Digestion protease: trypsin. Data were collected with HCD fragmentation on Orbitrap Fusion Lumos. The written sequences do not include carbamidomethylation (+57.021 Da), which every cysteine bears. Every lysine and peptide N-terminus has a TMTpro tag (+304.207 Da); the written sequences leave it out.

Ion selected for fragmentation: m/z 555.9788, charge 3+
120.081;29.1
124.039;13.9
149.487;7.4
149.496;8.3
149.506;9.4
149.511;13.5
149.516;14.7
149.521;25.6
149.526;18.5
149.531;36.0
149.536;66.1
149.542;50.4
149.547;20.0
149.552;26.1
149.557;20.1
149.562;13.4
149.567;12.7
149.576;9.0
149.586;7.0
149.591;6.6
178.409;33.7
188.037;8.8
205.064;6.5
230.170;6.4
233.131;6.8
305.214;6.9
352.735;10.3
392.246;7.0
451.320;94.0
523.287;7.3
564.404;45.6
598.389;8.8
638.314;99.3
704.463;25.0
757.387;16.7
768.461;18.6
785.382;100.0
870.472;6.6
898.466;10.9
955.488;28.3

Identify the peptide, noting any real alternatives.
SMDFIGM(+15.99)IK - 0.99

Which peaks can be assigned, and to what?
y1+ (451.32), y2+ (564.40), y4+ (768.46), b1+ (392.25), b2+ (523.29), b3+ (638.31), b4+ (785.38), b5+ (898.47), b6+ (955.49), y4-CH4SO+ (704.46), a4+ (757.39), a5+ (870.47), GM(+15.99) internal (205.06), imm(F) (120.08), intact tag (305.21)

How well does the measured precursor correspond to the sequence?
Calc. m/z 555.9782, error +1.1 ppm.

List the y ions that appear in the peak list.
y1, y2 and y4.